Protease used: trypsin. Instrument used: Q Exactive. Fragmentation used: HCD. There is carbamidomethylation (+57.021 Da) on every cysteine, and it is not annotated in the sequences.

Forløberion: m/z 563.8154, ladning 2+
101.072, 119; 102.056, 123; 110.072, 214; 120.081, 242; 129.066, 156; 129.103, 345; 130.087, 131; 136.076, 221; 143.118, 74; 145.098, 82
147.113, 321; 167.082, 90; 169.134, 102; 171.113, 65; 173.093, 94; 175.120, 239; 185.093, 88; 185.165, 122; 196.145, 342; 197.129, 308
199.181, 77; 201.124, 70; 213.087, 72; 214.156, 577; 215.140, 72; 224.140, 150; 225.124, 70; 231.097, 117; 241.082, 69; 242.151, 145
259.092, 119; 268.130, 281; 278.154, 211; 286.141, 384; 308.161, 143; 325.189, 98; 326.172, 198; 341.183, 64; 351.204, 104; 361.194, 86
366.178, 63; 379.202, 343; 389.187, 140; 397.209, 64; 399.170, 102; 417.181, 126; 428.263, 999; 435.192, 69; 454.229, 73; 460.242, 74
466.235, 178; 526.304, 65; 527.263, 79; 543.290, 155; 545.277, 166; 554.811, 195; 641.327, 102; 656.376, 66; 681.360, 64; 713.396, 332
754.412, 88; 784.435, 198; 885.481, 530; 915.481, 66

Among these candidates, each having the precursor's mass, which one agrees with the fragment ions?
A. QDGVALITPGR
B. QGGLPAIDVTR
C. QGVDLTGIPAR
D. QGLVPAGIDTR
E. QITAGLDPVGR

The answer is E, QITAGLDPVGR. Matched ions (b and y): 1 for A, 1 for B, 2 for C, 1 for D and 8 for E.

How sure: 0.99
Ions assigned:
* 428.263 = y4
* 214.156 = a2
* 885.481 = y9
* 286.141 = int GLD
* 713.396 = y7
* 175.120 = y1
* 326.172 = b3-NH3
* 784.435 = y8
* 554.811 = p-H2O^2
* 543.290 = y5
* 224.140 = b2-H2O
* 242.151 = b2
* 101.072 = a1
* 325.189 = b3-H2O
* 454.229 = b5-NH3
* 225.124 = b2-NH3
* 656.376 = y6
* 397.209 = b4-NH3
* 681.360 = b7-H2O